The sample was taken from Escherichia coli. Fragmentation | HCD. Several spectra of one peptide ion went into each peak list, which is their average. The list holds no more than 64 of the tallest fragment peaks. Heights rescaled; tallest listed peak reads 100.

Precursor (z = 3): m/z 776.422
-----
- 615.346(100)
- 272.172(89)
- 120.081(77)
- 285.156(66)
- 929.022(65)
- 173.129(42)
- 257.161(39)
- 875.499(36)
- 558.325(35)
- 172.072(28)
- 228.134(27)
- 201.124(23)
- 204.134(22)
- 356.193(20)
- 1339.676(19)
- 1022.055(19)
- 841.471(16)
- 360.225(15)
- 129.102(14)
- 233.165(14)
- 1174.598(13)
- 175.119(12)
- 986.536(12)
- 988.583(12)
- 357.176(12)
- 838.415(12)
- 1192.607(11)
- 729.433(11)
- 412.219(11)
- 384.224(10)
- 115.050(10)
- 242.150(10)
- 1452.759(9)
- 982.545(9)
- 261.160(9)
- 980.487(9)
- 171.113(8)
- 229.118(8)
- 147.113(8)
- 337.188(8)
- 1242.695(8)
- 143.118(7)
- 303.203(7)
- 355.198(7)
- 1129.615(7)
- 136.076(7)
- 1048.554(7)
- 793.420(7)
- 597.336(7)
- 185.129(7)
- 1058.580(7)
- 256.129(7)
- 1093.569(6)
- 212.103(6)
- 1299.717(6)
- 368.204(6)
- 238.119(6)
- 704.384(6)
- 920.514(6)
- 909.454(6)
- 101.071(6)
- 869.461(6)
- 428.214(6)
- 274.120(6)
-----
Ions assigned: y1 +K = 147.113 | y2 +G = 204.134 | y3 +V = 303.203 | y4 +G = 360.225 | y6 +PT = 558.325 | y7 +G = 615.346 | y9 +FL = 875.499 | y10 +L = 988.583 | y18^2 = 929.022 | y19^2 +D = 986.536 | y20^2 +A = 1022.055 | b1 +(carb)-A = 115.050 | b2 +G = 172.072 | b3 +L = 285.156 | b4 +A = 356.193 | b8 = 838.415 | b10 +PI = 1048.554 | b12 +GS = 1192.607 | b13 +F = 1339.676 | b14 +L = 1452.759 | y1-H2O = 129.102 | y7-H2O = 597.336 | y18-NH3^2 = 920.514 | b12-H2O = 1174.598 | a3 = 257.161 | internal-GL-CO = 143.118 | internal-GL = 171.113 | internal-LA = 185.129 | internal-PN = 212.103 | internal-FL-CO = 233.165 | internal-GPT-H2O = 238.119 | internal-GLA = 242.150 | internal-GPT = 256.129 | internal-FL = 261.160 | internal-PIGS = 355.198 | internal-GLAD = 357.176 | internal-PNR = 368.204 | internal-PTGVG = 412.219 | immonium F = 120.081
Proposed peptide: (carb)-AGLADPNRPIGSFLFLGPTGVGK, almost certain, 99%
PTMs: carbamylation on the N-terminus; Monoisotopic mass: 2326.2434 Da; Matched intensity: 69%; Bonds covered: 16 of 22; Protein: Chaperone protein ClpB (clpB, P63284); Residues: 589-611; Species: Escherichia coli; Order taken from the database: P6-R8, P9-I10, G11-S12, F15-L16, P18-T19